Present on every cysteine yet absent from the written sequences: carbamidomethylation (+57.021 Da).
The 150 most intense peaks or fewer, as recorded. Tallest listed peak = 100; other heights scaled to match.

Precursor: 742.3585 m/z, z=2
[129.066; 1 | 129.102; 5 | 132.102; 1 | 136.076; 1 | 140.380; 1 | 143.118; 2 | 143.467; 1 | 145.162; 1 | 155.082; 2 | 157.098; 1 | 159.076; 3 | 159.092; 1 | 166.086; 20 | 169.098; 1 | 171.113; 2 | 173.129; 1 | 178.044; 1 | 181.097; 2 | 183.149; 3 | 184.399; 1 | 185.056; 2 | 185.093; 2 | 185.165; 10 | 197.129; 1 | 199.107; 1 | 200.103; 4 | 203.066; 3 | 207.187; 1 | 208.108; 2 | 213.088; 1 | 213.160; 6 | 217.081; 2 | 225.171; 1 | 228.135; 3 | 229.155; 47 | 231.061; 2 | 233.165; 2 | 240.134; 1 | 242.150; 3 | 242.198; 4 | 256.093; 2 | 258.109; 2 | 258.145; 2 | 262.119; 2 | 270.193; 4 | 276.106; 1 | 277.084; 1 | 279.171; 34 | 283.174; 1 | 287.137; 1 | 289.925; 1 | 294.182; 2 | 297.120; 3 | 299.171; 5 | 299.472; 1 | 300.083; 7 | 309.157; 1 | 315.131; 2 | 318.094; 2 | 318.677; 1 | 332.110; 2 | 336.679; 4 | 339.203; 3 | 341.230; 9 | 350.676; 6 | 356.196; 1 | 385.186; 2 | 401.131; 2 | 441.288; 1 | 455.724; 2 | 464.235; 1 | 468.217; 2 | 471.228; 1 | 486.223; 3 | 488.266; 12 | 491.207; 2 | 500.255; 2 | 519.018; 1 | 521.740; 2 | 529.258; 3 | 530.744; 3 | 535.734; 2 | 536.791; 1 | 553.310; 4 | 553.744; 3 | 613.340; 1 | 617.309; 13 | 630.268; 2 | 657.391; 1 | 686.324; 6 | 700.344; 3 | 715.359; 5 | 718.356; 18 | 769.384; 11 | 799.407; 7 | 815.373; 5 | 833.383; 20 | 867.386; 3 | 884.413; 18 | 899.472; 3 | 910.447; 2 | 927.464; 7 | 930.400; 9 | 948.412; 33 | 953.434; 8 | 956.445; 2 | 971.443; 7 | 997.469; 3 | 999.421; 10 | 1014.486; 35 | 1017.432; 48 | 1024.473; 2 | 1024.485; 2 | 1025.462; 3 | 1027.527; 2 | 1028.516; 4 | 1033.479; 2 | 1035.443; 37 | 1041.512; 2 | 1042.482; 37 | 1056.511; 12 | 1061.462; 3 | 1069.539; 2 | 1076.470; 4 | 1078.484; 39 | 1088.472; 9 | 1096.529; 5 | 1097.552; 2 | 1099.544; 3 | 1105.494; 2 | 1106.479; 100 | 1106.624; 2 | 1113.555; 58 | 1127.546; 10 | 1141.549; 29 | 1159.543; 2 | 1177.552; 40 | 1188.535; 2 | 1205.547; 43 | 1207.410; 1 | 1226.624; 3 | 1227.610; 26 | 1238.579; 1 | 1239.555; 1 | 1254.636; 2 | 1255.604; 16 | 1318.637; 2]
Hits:
  RIAM[Oxidation]ETDDSAVLF	99%
Modified residues: oxidation on M4
Elemental formula: C63H102N16O23S
Calculated mass: 1482.7024 Da
Mass error: +0.0 ppm
Protein match: 2-oxoisovalerate dehydrogenase subunit beta, mitochondrial (bckd-1b, Q93619)
Location: 56-68
Observed mass: 1482.702 Da
Termini: one end was not made by the enzyme
Annotation: y1 at 166.086; y2 at 279.171; b2 at 270.193; b3 at 341.230; b4 at 488.266; b5 at 617.309; b6 at 718.356; b7 at 833.383; b8 at 948.412; b9 at 1035.443; b10 at 1106.479; b10(2+) at 553.744; b11 at 1205.547; b12 at 1318.637; b5-CH4SO at 553.310; b6-H2O at 700.344; b6-H2O(2+) at 350.676; b7-CH4SO at 769.384; b7-H2O at 815.373; b8-CH4SO at 884.413; b8-H2O at 930.400; b9-CH4SO at 971.443; b9-H2O at 1017.432; b10-CH4SO at 1042.482; b10-H2O at 1088.472; b11-CH4SO at 1141.549; b12-CH4SO at 1254.636; a2 at 242.198; a10 at 1078.484; a11 at 1177.552; AV-CO internal at 143.118; SA internal at 159.076; AV internal at 171.113; DS-H2O internal at 185.056; VL-CO internal at 185.165; DS internal at 203.066; VL internal at 213.160; TD internal at 217.081; DD internal at 231.061; SAV-H2O internal at 240.134; SAV internal at 258.145; M[Oxidation]E internal at 277.084; DDS-H2O internal at 300.083; DDS internal at 318.094; TDD internal at 332.110

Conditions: Species of origin: Caenorhabditis elegans. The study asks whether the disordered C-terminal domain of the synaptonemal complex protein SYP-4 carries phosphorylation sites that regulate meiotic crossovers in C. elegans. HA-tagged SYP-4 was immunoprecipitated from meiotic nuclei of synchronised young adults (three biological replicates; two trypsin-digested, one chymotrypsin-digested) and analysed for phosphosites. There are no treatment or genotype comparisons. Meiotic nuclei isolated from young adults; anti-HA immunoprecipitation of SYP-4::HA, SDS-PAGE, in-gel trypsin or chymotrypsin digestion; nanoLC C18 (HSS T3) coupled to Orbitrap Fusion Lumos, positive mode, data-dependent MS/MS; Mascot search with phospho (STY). Sample conditions: strain: syp-4::ha(ie29); gfp::cosa-1(meIs8); genotype: HA-tagged SYP-4, GFP-tagged COSA-1; material: meiotic nuclei from germline; time: young adult (48 hours after L1); medium: peptone-enriched nematode growth medium with E. coli OP50; treatment: bait: anti-HA antibody (SYP-4::HA); extract: anti-HA immunoprecipitation, in-gel digestion. The digesting enzyme was chymotrypsin.